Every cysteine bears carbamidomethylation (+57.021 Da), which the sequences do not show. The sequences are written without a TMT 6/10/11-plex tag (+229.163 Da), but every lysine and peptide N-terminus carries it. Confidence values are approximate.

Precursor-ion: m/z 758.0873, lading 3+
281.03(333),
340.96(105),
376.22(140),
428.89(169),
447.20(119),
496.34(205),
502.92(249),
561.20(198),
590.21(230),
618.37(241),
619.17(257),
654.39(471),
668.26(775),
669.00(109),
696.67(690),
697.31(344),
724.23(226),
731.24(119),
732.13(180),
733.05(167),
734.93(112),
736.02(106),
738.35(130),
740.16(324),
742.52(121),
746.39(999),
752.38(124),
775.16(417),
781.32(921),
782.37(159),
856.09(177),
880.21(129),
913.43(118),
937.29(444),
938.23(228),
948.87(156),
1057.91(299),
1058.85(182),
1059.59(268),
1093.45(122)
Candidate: KGNNFCGVGVGYNAK [almost certain]
PTMs: only the fixed ones; Molecular formula: C92[13C]12H165N24[15N]3O27S; Mass error: -0.1 ppm; Matched intensity: 59%; Backbone bonds with an ion: 8 of 14; Precursor neutral mass: 2271.240 Da
Fragment matches: 281.03: y3^2; 376.22: y1; 447.20: y2; 561.20: y3; 590.21: b6^2; 668.26: b8^2; 696.67: b9^2; 724.23: y4; 746.39: b10^2; 775.16: b11^2; 781.32: y5; 782.37: y5 iso1; 880.21: y6; 913.43: b13^2; 937.29: y7; 938.23: y7 iso1; 948.87: b14^2; 1093.45: y9

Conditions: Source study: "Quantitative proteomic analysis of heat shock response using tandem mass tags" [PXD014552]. In terms of species, the sample is from Saccharomyces cerevisiae. Experimental condition: run type: fraction series; method: TMT 2-plex, multinotch SPS-MS3, Orbitrap Fusion; fraction: fraction 5. Fragment m/z values are accurate only to about 0.5.